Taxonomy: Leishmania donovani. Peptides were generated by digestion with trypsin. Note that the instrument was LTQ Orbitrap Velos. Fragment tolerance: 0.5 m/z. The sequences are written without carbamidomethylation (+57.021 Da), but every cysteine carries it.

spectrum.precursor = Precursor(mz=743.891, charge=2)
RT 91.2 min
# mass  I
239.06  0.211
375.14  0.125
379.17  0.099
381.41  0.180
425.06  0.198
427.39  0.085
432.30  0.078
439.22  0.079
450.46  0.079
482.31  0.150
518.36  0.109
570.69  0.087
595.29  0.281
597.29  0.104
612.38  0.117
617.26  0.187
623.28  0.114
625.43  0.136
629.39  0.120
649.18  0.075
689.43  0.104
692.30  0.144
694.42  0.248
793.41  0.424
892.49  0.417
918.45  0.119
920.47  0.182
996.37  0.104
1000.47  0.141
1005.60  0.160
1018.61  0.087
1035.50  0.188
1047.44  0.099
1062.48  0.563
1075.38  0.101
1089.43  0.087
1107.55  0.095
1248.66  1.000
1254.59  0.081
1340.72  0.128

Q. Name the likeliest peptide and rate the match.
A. THWGLVTGSSSGIGK 99%

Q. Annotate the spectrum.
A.
692.30 y8
793.41 y9
892.49 y10
1005.60 y11
1062.48 y12
1248.66 y13
239.06 b2
425.06 b3
482.31 b4
595.29 b5
694.42 b6
1340.72 b14
617.26 y7-H2O

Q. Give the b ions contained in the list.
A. b2, b3, b4, b5, b6 and b14.

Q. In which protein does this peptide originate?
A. 3-ketoacyl-CoA reductase, putative (LdCL_330023500, A0A3S7X6T1), residues 50 to 64 (shared; other genes: 2).